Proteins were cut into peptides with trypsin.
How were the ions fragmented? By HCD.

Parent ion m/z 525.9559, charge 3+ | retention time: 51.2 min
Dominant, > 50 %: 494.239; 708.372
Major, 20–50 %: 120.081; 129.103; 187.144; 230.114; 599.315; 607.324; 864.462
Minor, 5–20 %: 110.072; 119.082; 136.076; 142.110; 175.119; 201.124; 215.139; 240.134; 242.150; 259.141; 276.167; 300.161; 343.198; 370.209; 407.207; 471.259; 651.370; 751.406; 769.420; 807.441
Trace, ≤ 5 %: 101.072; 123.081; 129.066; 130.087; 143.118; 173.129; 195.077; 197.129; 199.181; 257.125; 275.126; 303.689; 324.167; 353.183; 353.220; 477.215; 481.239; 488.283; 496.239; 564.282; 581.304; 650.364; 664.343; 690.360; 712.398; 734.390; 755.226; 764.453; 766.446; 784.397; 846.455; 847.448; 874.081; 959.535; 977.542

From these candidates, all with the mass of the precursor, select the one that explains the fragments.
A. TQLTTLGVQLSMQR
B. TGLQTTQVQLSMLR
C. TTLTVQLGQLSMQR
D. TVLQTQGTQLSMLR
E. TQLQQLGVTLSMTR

Option E, TQLQQLGVTLSMTR. b and y ions that find a matching peak: 3 for A, 1 for B, 1 for C, 2 for D and 15 for E.

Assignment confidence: firm
Fragment matches:
175.12 y1+
276.17 y2+
407.21 y3+
494.24 y4+
607.32 y5+
708.37 y6+
807.44 y7+
864.46 y8+
977.54 y9+
230.11 b2+
343.20 b3+
471.26 b4+
599.32 b5+
712.40 b6+
769.42 b7+
259.14 y2-NH3+
477.22 y4-NH3+
690.36 y6-H2O+
846.46 y8-H2O+
959.54 y9-H2O+
581.30 b5-H2O+
751.41 b7-H2O+
173.13 internal VT-CO
187.14 internal TL-CO
197.13 internal TL-H2O
201.12 internal VT
215.14 internal TL
242.15 internal QL
257.13 internal QQ
370.21 internal QLQ
101.07 imm. Q